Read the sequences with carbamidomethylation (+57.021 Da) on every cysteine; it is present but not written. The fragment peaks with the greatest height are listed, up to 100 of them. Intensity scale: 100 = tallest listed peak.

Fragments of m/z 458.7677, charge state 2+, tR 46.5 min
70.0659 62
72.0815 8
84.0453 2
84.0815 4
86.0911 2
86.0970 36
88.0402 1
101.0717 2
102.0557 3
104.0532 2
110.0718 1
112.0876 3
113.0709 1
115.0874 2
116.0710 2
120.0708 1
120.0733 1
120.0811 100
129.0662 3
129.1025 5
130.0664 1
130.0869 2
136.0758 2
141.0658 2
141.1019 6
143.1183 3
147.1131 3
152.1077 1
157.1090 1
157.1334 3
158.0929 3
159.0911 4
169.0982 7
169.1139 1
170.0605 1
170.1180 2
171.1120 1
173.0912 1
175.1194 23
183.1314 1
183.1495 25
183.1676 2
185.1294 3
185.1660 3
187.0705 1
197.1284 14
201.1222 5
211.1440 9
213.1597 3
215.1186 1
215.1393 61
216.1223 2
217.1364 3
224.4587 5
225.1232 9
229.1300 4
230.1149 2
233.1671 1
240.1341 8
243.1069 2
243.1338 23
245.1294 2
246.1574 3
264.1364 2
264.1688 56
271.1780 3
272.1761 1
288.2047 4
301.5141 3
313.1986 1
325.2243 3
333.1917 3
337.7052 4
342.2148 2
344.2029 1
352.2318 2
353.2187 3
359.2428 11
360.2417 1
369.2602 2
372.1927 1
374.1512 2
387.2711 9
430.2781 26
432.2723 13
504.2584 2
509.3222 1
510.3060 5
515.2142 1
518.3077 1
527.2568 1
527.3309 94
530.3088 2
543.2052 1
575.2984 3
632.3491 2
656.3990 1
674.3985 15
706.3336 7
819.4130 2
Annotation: {"175.1194": "y1 +R", "288.2047": "y2 +L", "359.2428": "y3 +A", "430.2781": "y4 +A", "527.3309": "y5 +P", "264.1688": "y5(2+)", "674.3985": "y6 +F", "337.7052": "y6(2+)", "243.1338": "b2 +EL", "157.1090": "y1-18", "158.0929": "y1-17", "271.1780": "y2-17", "342.2148": "y3-17", "510.3060": "y5-17", "225.1232": "b2-18", "372.1927": "b3-18", "102.0557": "a1", "215.1393": "a2", "141.1019": "PA-28 internal", "157.1334": "AL-28 internal", "169.0982": "PA internal", "185.1294": "AL internal", "240.1341": "PAA internal", "245.1294": "FP internal", "353.2187": "PAAL internal", "70.0659": "imm(P)", "84.0453": "imm(E-18)", "86.0970": "imm(L/I)", "112.0876": "imm(R-17)", "120.0811": "imm(F)"}
Best match: ELFPAALR
Match probability: 99%
Mods: none | Calculated mass: 915.5178 Da | Precursor error: +3.3 ppm | Neutral mass: 915.521 Da | Stretches of unproven order: E1-L2

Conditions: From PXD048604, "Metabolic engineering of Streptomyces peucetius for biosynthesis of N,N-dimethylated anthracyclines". Sample from Streptomyces peucetius subsp. caesius. The digesting enzyme was trypsin. Instrument = Q Exactive HF; fragmentation = HCD.